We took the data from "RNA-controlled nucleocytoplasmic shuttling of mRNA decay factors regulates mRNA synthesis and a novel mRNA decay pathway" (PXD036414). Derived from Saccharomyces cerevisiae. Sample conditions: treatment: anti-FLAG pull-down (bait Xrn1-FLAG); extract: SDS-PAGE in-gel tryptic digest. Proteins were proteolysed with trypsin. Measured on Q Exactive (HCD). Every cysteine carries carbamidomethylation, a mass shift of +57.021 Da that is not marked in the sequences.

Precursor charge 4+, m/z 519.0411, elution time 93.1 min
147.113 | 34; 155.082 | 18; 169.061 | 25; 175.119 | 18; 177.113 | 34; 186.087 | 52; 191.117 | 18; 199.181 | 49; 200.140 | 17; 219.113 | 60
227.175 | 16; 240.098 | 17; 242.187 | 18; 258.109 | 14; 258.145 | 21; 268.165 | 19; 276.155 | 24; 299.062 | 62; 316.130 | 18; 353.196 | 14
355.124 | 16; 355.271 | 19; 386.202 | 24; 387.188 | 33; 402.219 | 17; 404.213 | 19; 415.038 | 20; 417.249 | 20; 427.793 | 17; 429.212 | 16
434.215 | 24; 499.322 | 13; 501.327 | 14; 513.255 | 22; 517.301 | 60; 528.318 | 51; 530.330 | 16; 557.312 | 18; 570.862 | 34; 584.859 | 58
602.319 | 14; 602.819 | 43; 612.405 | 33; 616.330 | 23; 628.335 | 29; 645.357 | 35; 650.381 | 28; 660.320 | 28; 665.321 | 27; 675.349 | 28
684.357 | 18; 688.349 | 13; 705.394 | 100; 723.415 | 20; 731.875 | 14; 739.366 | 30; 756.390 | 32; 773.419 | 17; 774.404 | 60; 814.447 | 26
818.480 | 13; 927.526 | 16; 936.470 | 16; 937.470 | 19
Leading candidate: KLIGSIKPW[Dioxidation]LMEQLQEK (confidence 85%)
PTMs: dioxidation on W9
Theoretical neutral mass: 2072.1340 Da
Mass error: +0.6 ppm
Intensity explained: 36%
Residues whose order the peaks leave open: K1-L2, G4-S5, K7-W9
Peak labels: 147.113 [y1], 276.155 [y2], 404.213 [y3], 517.301 [y4], 645.357 [y5], 774.404 [y6], 242.187 [b2], 355.271 [b3], 499.322 [b5], 612.405 [b6], 528.318 [b9^2], 584.859 [b10^2], 650.381 [b11^2], 557.312 [b14^3], 258.145 [y2-H2O], 386.202 [y3-H2O], 387.188 [y3-NH3], 628.335 [y5-NH3], 756.390 [y6-H2O], 429.212 [PW[Dioxidation]L internal]